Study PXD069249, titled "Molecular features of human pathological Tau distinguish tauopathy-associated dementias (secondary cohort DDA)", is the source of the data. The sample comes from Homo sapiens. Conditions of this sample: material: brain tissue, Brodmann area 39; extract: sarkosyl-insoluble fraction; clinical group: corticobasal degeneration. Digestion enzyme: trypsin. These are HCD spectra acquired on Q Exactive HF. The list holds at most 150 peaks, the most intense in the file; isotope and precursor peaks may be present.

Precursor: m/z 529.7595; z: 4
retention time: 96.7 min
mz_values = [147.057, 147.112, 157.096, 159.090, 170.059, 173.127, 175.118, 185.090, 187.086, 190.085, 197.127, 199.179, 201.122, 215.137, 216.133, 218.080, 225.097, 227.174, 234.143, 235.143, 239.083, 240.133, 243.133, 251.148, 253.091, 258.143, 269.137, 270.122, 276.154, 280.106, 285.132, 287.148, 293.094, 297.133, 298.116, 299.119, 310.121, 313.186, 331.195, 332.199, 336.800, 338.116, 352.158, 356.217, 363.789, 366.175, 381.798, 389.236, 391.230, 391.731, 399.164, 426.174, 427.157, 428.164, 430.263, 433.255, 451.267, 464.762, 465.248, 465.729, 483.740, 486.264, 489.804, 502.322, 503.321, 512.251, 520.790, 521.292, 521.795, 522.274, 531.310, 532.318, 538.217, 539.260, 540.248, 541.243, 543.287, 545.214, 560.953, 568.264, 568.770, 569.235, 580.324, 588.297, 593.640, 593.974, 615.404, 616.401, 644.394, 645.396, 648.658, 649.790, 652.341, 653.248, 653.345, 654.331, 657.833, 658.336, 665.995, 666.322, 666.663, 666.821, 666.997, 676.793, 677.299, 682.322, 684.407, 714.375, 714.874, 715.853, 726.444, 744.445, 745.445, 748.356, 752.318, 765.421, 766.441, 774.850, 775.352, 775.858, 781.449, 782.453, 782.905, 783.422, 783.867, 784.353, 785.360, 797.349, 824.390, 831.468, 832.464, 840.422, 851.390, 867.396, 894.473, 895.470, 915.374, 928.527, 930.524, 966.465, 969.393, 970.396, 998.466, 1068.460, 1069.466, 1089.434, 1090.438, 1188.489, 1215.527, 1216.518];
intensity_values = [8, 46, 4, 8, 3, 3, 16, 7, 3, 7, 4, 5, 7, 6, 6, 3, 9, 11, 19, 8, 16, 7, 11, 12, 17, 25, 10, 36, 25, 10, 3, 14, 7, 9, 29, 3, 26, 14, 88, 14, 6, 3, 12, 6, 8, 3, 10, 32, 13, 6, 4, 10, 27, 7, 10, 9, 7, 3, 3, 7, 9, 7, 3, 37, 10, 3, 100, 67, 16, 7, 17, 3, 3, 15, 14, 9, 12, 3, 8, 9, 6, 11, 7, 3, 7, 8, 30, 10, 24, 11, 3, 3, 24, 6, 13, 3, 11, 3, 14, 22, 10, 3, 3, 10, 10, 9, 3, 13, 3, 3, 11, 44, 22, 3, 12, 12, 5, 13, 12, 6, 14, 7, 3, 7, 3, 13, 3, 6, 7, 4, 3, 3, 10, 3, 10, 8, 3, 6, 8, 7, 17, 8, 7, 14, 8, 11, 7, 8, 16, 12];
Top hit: C[+71.0371]YVDHLDGDVFHLTVPSK
Est. probability: 99%
Mods: propionamide on C1
Formula: C95H142N24O29S
Monoisotopic mass: 2115.0095 Da
Precursor error: -0.3 ppm
Intensity explained: 24%
Bonds covered: 13 of 17
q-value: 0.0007
Protein: Versican core protein (VCAN, P13611)
Residues: 243-260
Measured neutral mass: 2115.009 Da
Peptide ends: one end was not made by the enzyme
Residues whose order the peaks leave open: C1-Y2, D7-D9, L13-T14
Peaks accounted for:
147.112  y1
234.143  y2
331.195  y3
430.263  y4
644.394  y6
781.449  y7
391.230  y7^2
928.527  y8
464.762  y8^2
657.833  y12^2
714.375  y13^2
782.905  y14^2
522.274  y14^3
840.422  y15^2
593.640  y16^3
338.116  b2
1089.434  b9
545.214  b9^2
1188.489  b10
216.133  y2-H2O
313.186  y3-H2O
157.096  y3-H2O^2
147.057  a1
310.121  a2
352.158  internal VDH
366.175  internal DHL
451.267  internal HLTV
332.199  y3 M+1
391.731  y7^2 M+1
593.974  y16^3 M+1
645.396  y6 M+1
658.336  y12^2 M+1
714.874  y13^2 M+1
782.453  y7 M+1
1090.438  b9 M+1